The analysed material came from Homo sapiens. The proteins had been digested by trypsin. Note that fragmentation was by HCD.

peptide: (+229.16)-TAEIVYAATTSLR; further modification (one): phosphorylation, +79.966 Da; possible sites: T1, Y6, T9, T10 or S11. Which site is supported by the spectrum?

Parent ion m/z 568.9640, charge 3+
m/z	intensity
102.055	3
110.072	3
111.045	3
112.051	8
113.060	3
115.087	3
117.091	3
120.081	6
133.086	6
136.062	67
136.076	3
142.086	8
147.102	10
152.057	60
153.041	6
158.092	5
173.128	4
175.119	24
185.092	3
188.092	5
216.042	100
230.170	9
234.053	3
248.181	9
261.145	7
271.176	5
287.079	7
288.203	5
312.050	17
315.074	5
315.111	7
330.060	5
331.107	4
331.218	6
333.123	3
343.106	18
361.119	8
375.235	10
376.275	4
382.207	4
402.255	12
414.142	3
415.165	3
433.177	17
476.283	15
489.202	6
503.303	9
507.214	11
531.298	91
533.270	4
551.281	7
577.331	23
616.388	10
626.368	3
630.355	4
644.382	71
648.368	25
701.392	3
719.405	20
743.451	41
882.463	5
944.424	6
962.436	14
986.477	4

Checked against y5 at 577.331, y6 at 648.368 and y7 at 719.405: Y6 fits, no fit for T9. For y5 at 577.331, y6 at 648.368 and y7 at 719.405, Y6 gives a match and placement on T10 gives none. Agreement with b3 at 531.298, b4 at 644.382 and b5 at 743.451 is found for Y6 but not for T1. Site = Y6; peptide = (+229.16)-TAEIVY(+79.97)AATTSLR.

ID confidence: 99%
Ion assignments: Imm-Y(ph) 216.042; b3 531.298; b4 644.382; b5 743.451; y6 648.368; y1 175.119; y5 577.331; y7 719.405; VY(+79.97) internal 343.106; y4 476.283; y8 962.436; b2 402.255; a4 616.388; y3 375.235; cleaved tag 230.170; a3 503.303; Y(+79.97)A-CO internal 287.079; VY(+79.97)-CO internal 315.111; y8-H2O 944.424; b1 331.218; Y(+79.97)A internal 315.074; y2 288.203; y1-NH3 158.092; y2-NH3 271.176; b6 986.477; y6-H2O 630.355; VY(+79.97)A internal 414.142; y7-H2O 701.392; b4-H2O 626.368; Imm-Y 136.076; Imm-E 102.055